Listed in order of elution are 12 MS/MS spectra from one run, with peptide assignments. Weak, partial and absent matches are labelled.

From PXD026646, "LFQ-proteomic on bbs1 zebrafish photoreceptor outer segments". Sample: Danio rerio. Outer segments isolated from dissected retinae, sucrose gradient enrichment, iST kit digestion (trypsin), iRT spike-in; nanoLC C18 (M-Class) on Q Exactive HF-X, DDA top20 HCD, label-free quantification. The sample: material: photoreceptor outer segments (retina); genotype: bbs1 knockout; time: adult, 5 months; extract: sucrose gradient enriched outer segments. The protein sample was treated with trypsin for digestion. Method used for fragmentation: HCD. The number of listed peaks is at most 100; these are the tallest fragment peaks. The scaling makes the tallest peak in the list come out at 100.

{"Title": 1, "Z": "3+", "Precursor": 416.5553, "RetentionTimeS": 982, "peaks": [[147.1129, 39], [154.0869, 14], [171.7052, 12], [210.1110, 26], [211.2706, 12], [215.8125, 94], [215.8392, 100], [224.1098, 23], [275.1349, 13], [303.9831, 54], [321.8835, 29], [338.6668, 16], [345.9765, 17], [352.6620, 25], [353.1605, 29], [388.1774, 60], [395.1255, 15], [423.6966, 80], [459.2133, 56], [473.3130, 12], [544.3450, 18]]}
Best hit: HATHEQAAAALK (good)
Molecular formula: C53H86N18O17
Monoisotopic mass: 1246.6418 Da
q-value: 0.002
Residues whose order the peaks leave open: H1-H4, E5-Q6, A10-L11
Interpreted peaks:
147.1129  y1
473.3130  y5
544.3450  y6
224.1098  b4^2+
352.6620  b6^2+
388.1774  b7^2+
423.6966  b8^2+
459.2133  b9^2+

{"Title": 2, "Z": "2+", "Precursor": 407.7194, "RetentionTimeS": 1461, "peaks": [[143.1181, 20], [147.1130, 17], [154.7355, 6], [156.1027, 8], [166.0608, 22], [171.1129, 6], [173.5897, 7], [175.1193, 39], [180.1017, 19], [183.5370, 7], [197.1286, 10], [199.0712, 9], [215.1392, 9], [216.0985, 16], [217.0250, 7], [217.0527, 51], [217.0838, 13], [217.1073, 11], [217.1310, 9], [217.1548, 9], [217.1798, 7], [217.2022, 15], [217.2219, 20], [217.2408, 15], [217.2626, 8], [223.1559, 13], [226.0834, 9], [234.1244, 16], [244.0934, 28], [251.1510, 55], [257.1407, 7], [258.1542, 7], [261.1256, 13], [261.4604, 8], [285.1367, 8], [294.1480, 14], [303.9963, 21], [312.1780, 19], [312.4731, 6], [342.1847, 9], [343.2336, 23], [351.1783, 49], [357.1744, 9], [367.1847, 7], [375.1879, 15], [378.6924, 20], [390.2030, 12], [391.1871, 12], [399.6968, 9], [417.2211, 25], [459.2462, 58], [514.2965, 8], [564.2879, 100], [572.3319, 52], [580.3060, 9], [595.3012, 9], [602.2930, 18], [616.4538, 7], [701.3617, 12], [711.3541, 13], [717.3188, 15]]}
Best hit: LHFGNAR (fair)
Interpreted peaks:
175.1193  y1
417.2211  y4
564.2879  y5
351.1783  y6^2+
251.1510  b2
223.1559  a2

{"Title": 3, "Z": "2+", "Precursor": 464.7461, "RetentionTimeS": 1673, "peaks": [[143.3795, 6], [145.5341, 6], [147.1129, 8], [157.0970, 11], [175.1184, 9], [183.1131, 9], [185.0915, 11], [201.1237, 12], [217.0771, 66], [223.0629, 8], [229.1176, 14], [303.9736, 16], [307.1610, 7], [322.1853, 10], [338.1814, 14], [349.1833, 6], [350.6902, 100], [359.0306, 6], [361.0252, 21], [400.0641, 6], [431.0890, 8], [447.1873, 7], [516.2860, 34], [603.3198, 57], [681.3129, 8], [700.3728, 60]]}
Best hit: IDPSGLNGR (good)
Molecular formula: C38H65N13O14
Monoisotopic mass: 927.4774 Da
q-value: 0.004
Residues whose order the peaks leave open: I1-D2, G5-G8
Interpreted peaks:
175.1184  y1
516.2860  y5
603.3198  y6
700.3728  y7
350.6902  y7^2+
229.1176  b2
201.1237  a2
157.0970  int(PS-CO)
185.0915  int(PS)

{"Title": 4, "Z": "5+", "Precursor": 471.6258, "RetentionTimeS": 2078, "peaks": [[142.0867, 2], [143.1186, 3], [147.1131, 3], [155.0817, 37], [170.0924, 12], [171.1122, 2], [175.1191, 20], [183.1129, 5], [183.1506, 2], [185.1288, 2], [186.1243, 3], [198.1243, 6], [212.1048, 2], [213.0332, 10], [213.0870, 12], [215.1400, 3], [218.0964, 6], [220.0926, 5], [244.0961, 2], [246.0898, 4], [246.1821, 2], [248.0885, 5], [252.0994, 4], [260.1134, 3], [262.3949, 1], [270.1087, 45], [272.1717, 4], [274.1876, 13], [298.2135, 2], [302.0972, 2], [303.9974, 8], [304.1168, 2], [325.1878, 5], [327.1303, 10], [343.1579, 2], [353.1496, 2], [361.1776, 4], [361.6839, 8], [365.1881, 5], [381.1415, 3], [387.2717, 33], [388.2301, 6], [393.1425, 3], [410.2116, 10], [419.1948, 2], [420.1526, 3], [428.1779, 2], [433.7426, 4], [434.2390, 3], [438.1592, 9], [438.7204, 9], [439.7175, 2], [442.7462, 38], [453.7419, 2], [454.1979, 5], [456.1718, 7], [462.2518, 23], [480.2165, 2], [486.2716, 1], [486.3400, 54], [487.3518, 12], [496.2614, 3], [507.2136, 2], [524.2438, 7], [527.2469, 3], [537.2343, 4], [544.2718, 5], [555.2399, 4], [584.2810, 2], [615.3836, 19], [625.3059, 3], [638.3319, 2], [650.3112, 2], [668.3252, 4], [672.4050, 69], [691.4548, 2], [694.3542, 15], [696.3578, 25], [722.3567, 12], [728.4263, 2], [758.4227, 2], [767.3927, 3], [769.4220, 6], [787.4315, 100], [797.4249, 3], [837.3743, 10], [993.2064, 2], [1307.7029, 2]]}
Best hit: none found
A peptide near this m/z would explain some peaks: GPDGEVLVR, charge 2, m/z 471.26; its peaks: b2 155.0817, y1 175.1191, b3 270.1087, y2 274.1876, b4 327.1303, y3 387.2717, b5 456.1718, y4 486.3400, b6 555.2399, y5 615.3836, b7 668.3252, y6 672.4050, b8 767.3927, y7 787.4315

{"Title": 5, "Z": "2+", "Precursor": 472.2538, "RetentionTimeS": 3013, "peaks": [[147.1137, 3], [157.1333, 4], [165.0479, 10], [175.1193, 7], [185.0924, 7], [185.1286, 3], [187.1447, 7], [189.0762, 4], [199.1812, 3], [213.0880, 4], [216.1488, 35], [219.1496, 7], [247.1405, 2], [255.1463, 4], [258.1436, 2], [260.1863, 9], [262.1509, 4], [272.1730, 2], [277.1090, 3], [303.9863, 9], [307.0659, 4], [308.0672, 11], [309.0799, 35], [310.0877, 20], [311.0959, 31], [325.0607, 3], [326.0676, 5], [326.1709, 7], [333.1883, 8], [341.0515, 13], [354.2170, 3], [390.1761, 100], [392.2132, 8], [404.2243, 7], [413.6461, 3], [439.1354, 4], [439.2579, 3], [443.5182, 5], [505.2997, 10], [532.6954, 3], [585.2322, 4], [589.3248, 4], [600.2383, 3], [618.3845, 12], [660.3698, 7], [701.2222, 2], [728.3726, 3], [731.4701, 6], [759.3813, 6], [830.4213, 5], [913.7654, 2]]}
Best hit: LPDWVASR (fair)
Interpreted peaks:
175.1193  y1
262.1509  y2
333.1883  y3
830.4213  y7
326.1709  b3
Further peaks fit a co-eluting peptide: DPLLIGSTK, charge 2, m/z 472.28; its peaks: y1 147.1137, b2 213.0880, y4 392.2132, b4 439.2579, y5 505.2997, y6 618.3845, y7 731.4701

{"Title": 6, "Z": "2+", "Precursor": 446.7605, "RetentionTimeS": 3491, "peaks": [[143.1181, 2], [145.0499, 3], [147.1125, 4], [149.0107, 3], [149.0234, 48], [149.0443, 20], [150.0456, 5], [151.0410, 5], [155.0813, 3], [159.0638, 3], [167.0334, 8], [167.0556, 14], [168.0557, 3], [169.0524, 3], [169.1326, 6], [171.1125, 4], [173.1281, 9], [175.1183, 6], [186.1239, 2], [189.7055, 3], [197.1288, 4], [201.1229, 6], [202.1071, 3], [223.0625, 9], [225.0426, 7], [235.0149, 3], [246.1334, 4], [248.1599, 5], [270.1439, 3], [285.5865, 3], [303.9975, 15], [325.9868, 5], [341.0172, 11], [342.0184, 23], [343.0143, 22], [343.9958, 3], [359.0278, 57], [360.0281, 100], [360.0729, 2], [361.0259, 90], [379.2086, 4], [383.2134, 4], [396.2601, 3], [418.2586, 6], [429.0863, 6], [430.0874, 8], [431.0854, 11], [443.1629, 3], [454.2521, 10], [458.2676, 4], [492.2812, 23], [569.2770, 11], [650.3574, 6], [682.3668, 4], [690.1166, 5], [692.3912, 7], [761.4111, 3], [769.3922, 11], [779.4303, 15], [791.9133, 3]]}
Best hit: LSSLPFTK (fair)
Interpreted peaks:
147.1125  y1
248.1599  y2
492.2812  y4
692.3912  y6
779.4303  y7
201.1229  b2
761.4111  y7-H2O
270.1439  b3-H2O
173.1281  a2
Further peaks fit a co-eluting peptide: FGPVAVSIDAAHR, charge 3, m/z 447.24; its peaks: y1 175.1183, y3 383.2134, y4 454.2521, y5 569.2770, y7 769.3922

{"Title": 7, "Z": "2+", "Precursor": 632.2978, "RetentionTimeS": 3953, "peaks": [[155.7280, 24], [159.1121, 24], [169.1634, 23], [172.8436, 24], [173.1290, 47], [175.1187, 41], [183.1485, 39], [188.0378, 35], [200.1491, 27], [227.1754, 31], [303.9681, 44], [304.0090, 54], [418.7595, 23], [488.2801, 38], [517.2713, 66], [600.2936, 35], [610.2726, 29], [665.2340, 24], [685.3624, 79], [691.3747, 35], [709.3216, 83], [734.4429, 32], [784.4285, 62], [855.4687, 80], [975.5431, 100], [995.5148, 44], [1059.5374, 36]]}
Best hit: GM(+15.99)GM(+15.99)AVSYLFR (good)
Molecular formula: C55H86N14O16S2
Monoisotopic mass: 1262.5788 Da
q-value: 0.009
Residues whose order the peaks leave open: G1-M2, G3-M4, S7-F10
Interpreted peaks:
175.1187  y1
685.3624  y5
784.4285  y6
855.4687  y7
1059.5374  y9
600.2936  prec-CH4SO^2+

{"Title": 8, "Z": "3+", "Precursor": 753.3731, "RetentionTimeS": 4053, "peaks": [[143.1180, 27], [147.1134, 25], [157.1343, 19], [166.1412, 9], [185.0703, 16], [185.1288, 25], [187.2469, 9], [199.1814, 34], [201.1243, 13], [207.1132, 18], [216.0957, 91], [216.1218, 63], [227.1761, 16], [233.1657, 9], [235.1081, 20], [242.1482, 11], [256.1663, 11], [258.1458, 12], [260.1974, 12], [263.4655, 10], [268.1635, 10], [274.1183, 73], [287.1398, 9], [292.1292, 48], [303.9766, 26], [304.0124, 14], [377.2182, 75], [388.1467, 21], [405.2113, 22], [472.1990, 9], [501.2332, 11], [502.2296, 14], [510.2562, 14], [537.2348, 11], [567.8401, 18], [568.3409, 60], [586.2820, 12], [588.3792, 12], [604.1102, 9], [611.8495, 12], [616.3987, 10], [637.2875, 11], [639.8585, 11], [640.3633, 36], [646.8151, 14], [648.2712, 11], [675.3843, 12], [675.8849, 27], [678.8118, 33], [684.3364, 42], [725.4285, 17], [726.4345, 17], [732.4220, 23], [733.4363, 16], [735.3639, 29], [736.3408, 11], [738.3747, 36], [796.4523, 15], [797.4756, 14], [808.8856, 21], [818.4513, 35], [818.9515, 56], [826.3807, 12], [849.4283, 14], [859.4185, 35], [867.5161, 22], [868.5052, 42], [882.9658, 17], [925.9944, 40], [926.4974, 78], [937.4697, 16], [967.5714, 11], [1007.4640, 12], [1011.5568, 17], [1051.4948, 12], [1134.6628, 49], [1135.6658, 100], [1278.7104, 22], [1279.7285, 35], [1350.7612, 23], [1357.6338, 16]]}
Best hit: LAAEGVTFIGPDTHAIQAM(+15.99)GDK (good)
Molecular formula: C98H156N26O33S
Monoisotopic mass: 2257.1049 Da
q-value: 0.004
Residues whose order the peaks leave open: L1-A2, G5-V6, G10-H14, A15-Q17, A18-D21
Interpreted peaks:
147.1134  y1
537.2348  y5
849.4283  y8
678.8118  y13^2+
735.3639  y14^2+
808.8856  y15^2+
859.4185  y16^2+
937.4697  y18^2+
185.1288  b2
256.1663  b3
648.2712  y6-NH3
646.8151  y13-CH4SO^2+
157.1343  a2
Further peaks fit a co-eluting peptide: FSGISQGDLAGSPAVAAHGATVLK, charge 3, m/z 752.07; its peaks: b2 235.1081, y2 260.1974, b3 292.1292, b4 405.2113, y7 725.4285, y12 1134.6628

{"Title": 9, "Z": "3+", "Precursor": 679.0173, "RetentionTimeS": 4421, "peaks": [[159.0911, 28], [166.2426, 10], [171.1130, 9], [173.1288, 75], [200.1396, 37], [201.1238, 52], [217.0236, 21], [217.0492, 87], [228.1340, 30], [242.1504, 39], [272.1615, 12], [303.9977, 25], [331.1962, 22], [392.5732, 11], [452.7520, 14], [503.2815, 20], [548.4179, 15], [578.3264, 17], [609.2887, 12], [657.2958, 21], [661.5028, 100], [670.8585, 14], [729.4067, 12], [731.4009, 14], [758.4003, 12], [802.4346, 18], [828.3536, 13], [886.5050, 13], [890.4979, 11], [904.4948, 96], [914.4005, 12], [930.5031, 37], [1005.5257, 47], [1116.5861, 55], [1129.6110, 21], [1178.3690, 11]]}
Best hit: SLASEDVNTITPTQGFNIK (good)
Molecular formula: C88H143N23O32
Monoisotopic mass: 2034.0269 Da
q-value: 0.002
Residues whose order the peaks leave open: S1-L2, S4-I10, P12-Q14, G15-K19
Interpreted peaks:
578.3264  y5
904.4948  y8
452.7520  y8^2+
1005.5257  y9
503.2815  y9^2+
201.1238  b2
272.1615  b3
173.1288  a2

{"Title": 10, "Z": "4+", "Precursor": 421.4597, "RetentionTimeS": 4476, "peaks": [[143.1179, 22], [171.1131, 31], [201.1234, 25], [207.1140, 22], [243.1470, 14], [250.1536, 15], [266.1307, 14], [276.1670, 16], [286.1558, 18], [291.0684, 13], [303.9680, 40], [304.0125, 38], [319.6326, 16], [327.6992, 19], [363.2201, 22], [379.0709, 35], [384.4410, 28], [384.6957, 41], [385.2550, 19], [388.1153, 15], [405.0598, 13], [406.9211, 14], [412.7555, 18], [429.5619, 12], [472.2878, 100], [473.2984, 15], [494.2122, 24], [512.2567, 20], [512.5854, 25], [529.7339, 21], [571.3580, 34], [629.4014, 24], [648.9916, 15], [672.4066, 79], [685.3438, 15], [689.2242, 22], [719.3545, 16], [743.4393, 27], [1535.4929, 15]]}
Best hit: no confident match
A peptide near this m/z would explain some peaks: VATVSLPR, charge 2, m/z 421.76; its peaks: b2 171.1131, y3 385.2550, y4 472.2878, y5 571.3580, y6 672.4066, y7 743.4393

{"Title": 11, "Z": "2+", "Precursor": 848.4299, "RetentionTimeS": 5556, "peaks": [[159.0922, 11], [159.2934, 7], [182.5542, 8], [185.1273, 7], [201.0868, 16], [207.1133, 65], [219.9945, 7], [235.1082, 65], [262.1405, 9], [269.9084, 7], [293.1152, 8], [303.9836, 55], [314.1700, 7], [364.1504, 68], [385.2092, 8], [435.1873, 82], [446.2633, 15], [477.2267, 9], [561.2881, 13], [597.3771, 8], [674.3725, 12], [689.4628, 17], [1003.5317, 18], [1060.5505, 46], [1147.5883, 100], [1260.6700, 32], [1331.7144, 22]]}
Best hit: unassigned

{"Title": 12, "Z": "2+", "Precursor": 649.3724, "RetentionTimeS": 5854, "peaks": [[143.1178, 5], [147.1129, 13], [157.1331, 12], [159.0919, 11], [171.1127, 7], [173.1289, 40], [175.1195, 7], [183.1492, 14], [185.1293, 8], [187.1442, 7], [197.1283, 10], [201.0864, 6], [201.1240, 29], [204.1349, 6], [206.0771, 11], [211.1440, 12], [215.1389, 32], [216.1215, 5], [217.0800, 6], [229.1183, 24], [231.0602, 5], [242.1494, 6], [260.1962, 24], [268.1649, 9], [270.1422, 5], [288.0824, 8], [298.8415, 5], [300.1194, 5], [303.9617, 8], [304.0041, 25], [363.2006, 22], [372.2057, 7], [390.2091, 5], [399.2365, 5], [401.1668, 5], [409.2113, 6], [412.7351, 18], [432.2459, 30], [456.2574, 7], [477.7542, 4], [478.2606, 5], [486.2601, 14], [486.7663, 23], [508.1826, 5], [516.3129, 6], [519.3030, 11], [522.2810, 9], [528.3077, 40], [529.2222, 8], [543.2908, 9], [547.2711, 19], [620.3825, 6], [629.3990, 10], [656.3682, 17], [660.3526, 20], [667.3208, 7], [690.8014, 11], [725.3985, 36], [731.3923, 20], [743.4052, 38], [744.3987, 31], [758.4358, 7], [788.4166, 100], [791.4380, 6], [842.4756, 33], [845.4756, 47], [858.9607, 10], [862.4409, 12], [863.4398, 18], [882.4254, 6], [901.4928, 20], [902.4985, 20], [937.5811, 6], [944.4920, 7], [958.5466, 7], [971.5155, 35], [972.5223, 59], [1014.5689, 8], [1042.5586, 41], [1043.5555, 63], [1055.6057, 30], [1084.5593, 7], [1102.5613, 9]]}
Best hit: EIPLSEILEVR (good)
Molecular formula: C58H100N14O19
Monoisotopic mass: 1296.7289 Da
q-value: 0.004
Residues whose order the peaks leave open: E1-I2, L8-V10
Interpreted peaks:
175.1195  y1
516.3129  y4
629.3990  y5
758.4358  y6
845.4756  y7
958.5466  y8
1055.6057  y9
528.3077  y9^2+
519.3030  y9-H2O^2+
215.1389  a2
Further peaks fit a co-eluting peptide: RGIESLSVEALGALDGDLK, charge 3, m/z 648.35; its peaks: y1 147.1129, y2 260.1962, y4 432.2459, b4 456.2574, b5 543.2908, y5 547.2711, b6 656.3682, y6 660.3526, y7 731.3923, b7 743.4052, y8 788.4166, b8 842.4756, y9 901.4928, b9 971.5155